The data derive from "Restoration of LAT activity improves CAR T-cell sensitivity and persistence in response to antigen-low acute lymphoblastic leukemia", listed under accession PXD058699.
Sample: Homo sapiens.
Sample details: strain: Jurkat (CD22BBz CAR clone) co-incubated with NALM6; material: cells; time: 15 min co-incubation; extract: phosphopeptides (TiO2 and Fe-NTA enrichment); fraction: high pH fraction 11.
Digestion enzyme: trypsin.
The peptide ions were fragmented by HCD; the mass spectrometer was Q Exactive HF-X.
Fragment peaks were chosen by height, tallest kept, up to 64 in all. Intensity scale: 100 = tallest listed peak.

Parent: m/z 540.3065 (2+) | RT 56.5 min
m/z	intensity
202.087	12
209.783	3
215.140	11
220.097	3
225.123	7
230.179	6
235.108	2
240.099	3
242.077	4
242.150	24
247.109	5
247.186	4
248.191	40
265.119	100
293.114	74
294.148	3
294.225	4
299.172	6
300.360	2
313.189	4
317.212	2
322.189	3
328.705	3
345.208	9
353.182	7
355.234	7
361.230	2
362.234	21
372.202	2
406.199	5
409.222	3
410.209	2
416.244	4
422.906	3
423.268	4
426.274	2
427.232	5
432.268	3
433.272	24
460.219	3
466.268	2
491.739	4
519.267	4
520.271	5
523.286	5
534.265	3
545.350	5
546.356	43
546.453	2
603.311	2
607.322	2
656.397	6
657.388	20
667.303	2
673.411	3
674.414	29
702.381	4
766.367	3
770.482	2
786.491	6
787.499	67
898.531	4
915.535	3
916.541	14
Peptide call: YELQLANPK[+4.0251]
Conf.: confident
Competing matches: none
Modified residues: a SILAC label on K9
Molecular formula: C49H74[2H]4N12O15
Calculated monoisotopic mass: 1078.5961 Da
Share of listed intensity explained: 76%
Backbone bonds with an ion: 7 of 8
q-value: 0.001
Species: Homo sapiens
Stretches of unproven order: P8-K9
Assignments:
202.087	12	?
209.783	3	?
215.140	11	?
220.097	3	?
225.123	7	?
230.179	6	y2-H2O
235.108	2	?
240.099	3	?
242.077	4	?
242.150	24	LQ internal
247.109	5	?
247.186	4	?
248.191	40	y2
265.119	100	a2
293.114	74	b2
294.148	3	?
294.225	4	?
299.172	6	LAN internal
300.360	2	?
313.189	4	QLA internal
317.212	2	?
322.189	3	?
328.705	3	?
345.208	9	y3-NH3
353.182	7	?
355.234	7	LQL internal
361.230	2	?
362.234	21	y3
372.202	2	?
406.199	5	b3
409.222	3	?
410.209	2	?
416.244	4	y4-NH3
422.906	3	?
423.268	4	?
426.274	2	LQLA internal
427.232	5	QLAN internal
432.268	3	?
433.272	24	y4
460.219	3	?
466.268	2	?
491.739	4	?
519.267	4	?
520.271	5	?
523.286	5	?
534.265	3	?
545.350	5	?
546.356	43	y5
546.453	2	?
603.311	2	?
607.322	2	?
656.397	6	?
657.388	20	y6-NH3
667.303	2	?
673.411	3	?
674.414	29	y6
702.381	4	?
766.367	3	?
770.482	2	?
786.491	6	?
787.499	67	y7
898.531	4	y8-H2O
915.535	3	?
916.541	14	y8